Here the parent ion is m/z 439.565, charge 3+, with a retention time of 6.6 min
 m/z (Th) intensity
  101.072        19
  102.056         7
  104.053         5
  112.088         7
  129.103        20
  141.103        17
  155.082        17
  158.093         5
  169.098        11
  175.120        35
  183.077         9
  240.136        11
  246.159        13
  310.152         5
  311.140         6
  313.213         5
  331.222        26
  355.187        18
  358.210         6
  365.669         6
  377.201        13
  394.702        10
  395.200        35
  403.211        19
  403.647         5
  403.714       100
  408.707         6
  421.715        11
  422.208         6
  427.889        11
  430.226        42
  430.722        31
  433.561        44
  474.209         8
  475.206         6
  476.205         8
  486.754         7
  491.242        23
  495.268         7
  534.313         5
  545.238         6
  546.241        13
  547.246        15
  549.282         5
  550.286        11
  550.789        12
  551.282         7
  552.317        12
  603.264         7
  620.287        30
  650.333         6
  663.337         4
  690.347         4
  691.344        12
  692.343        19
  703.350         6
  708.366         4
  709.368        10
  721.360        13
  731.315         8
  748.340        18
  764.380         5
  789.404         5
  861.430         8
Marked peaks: y1 175.120, y2 246.159, y3 377.201, y4 491.242, y5 620.287, y6 748.340, y7 861.430, y8 2+ 495.268, y1-NH3 158.093, y5-NH3 603.264, y6-NH3 731.315, y6-H2O 2+ 365.669, y8-NH3 2+ 486.754, y9-H2O 2+ 550.286, y9-NH3 2+ 550.789, b2-NH3 183.077, b3-H2O 310.152, b3-NH3 311.140, b5-NH3 552.317, a1 101.072, parent-H2O 3+ 433.561, E immonium 102.056, M immonium 104.053, R-NH3 immonium 112.088
Hits: {"QAQKLQENMAR": "99%"}
Modifications: none | Chemical formula: C53H93N19O18S | Theoretical neutral mass: 1315.6667 Da | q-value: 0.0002 | Source protein: Nucleoid-associated protein DEACI_0491 (DEACI_0491, A0A8S0XUY3) | Protein's organism: Acididesulfobacillus acetoxydans | Neutral mass: 1315.673 Da | Residues the ladder does not order: Q1-Q3

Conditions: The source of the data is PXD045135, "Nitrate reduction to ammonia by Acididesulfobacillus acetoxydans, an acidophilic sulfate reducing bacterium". Sample origin: Acididesulfobacillus acetoxydans. Acididesulfobacillus acetoxydans, an acidophilic sulfate reducer, was grown with nitrate or sulfate as electron acceptor to find enzymes of dissimilatory nitrate reduction to ammonium. Comparative proteomics of four biological replicates per condition was performed. Experimental condition: strain: DSM 29876; material: cells; medium: anoxic basal medium with glycerol and yeast extract; time: mid-exponential phase; treatment: nitrate as electron acceptor (20 mM nitrate). The proteins were cleaved with trypsin. The measurements used Orbitrap Exploris 480 as the mass spectrometer and HCD for fragmentation.